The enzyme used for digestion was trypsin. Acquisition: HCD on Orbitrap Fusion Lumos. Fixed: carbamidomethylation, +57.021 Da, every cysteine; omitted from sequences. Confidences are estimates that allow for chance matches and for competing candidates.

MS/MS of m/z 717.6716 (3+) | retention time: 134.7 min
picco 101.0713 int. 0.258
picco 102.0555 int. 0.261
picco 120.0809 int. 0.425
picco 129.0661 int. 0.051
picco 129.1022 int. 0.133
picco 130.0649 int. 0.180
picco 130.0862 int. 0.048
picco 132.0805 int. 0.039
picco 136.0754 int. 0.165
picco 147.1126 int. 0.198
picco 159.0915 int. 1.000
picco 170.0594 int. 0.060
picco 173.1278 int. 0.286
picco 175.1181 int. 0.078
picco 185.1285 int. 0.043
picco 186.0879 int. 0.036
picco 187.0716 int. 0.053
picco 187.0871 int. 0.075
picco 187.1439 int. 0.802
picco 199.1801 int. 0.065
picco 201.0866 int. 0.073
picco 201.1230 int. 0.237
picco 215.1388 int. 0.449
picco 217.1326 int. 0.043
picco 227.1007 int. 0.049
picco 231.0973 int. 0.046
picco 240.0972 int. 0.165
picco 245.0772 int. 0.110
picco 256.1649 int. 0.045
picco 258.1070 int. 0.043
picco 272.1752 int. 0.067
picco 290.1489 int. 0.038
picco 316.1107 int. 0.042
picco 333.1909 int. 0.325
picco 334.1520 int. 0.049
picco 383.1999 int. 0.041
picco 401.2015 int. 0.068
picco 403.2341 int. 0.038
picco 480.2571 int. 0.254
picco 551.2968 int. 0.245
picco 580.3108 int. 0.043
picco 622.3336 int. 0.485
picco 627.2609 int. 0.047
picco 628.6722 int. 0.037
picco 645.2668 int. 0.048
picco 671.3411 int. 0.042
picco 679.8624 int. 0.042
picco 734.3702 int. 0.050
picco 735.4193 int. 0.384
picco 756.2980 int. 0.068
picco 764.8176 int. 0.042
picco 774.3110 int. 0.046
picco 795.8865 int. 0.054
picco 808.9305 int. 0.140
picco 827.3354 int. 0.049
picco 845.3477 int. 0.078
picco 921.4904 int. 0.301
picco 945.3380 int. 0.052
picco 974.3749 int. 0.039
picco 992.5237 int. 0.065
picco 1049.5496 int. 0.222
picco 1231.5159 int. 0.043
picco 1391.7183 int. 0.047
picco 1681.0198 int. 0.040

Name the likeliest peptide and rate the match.
TLADEDEAEQGAWLAAFWK (confident, 99%)

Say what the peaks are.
{"imm(W)": 159.0915, "a2": 187.1439, "y5": 622.3336, "b2": 215.1388, "imm(F)": 120.0809, "y6": 735.4193, "y2": 333.1909, "y7": 921.4904, "imm(E)": 102.0555, "imm(Q)": 101.0713, "y3": 480.2571, "y4": 551.2968, "y9": 1049.5496, "y1": 147.1126, "EQ-H2O internal": 240.0972, "y1-H2O": 129.1022, "DE internal": 245.0772, "b8": 845.3477, "EA internal": 201.0866, "b7-H2O": 756.2980, "b4": 401.2015, "y8": 992.5237, "AD internal": 187.0716, "GA internal": 129.0661, "FW internal": 334.1520, "b8-H2O": 827.3354, "b6": 645.2668, "y1-NH3": 130.0862, "b6-H2O": 627.2609, "b7": 774.3110, "LAA internal": 256.1649, "LA internal": 185.1285, "EQ internal": 258.1070, "ADE internal": 316.1107, "AAF internal": 290.1489, "LAAF internal": 403.2341, "QG internal": 186.0879}

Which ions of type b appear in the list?
b2, b4, b6, b7 and b8.

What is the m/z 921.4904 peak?
Ion: y7. m/z: 921.4904. Corresponds to the last 7 residues (WLAAFWK), charge 1+.

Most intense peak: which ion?
Ion: imm(W). m/z: 159.0915. Corresponds to the immonium ion of tryptophan.

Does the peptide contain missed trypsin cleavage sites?
No missed sites.